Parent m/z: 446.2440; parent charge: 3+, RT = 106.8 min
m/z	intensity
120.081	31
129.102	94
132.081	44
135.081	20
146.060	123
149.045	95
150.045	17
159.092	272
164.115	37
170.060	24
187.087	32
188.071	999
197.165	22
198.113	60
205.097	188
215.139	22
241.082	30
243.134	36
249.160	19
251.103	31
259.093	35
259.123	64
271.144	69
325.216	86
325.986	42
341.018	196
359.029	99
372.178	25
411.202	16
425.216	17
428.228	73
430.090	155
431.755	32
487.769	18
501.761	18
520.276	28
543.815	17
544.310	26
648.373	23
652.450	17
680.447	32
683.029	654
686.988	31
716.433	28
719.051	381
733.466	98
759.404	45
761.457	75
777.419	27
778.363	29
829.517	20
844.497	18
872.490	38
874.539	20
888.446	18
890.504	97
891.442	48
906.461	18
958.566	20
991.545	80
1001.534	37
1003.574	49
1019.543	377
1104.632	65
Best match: KIKDYLEELW
How sure: firm, 99%
Modified residues: none
Elemental formula: C64H97N13O18
Backbone bonds with an ion: 5 of 9
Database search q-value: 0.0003
From protein: E3 ubiquitin-protein ligase RNF213 (RNF213, Q63HN8)
Protein's organism: Homo sapiens
Annotation: 205.097 -> y1, 648.373 -> b5, 761.457 -> b6, 890.504 -> b7, 1019.543 -> b8, 187.087 -> y1-H2O, 872.490 -> b7-H2O, 1001.534 -> b8-H2O, 501.761 -> b8-NH3^2+, 733.466 -> a6, 991.545 -> a8, 372.178 -> int. LEE, 520.276 -> int. IKDY, 159.092 -> immonium W

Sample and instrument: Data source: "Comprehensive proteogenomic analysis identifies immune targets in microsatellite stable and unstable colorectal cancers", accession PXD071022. Material from Homo sapiens was analysed. Sample details: material: primary tumor tissue (colon); clinical group: colorectal adenocarcinoma; extract: HLA class I peptides (W6/32 immunoprecipitation). No protease digestion was performed before the peptides were measured. Instrument of acquisition: Orbitrap Ascend.